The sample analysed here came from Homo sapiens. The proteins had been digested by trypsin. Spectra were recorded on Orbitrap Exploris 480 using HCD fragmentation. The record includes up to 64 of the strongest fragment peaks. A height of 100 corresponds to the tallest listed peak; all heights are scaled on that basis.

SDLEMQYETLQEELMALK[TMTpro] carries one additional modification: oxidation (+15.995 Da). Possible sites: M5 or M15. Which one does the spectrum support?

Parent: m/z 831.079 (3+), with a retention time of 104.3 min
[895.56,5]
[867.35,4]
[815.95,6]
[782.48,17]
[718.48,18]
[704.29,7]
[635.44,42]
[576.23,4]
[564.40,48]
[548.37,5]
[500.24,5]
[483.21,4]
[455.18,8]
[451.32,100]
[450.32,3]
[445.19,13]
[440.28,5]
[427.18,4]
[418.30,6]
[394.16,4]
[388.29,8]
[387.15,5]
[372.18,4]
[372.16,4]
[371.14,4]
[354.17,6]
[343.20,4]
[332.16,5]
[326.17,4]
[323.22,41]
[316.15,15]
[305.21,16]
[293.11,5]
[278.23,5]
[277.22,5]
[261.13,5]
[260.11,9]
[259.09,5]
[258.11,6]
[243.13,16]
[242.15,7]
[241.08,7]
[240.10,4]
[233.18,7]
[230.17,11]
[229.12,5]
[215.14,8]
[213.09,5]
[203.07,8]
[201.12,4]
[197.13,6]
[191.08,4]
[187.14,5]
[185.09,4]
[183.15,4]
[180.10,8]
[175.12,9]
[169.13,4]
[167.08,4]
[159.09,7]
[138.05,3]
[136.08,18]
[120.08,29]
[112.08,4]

The fragment evidence, b6 at 704.29, y4 at 782.48 and y5 at 895.56, agrees with M15 but not with M5. The modification is located at M15, i.e. SDLEMQYETLQEELM[Oxidation]ALK[TMTpro].

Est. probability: 99%
Marked peaks:
451.32	y1
564.40	y2
635.44	y3
136.08	imm Y
718.48	y4-CH4SO
782.48	y4
243.13	int LE
305.21	tag ion
316.15	b3
445.19	b4
260.11	int MQ
203.07	b2
215.14	int TL
241.08	int EE-H2O
242.15	int LQ
704.29	b6
197.13	int TL-H2O
258.11	int QE
354.17	int EEL-H2O
261.13	int LM[Oxidation]
895.56	y5
187.14	int TL-CO
259.09	int EE
293.11	int YE
387.15	int QEE
500.24	int LQEE
229.12	int DL
332.16	int LM[Oxidation]A
576.23	b5
427.18	b4-H2O
394.16	int YET
201.12	int DL-CO
240.10	int QE-H2O
867.35	b7
372.18	int EEL
343.20	int TLQ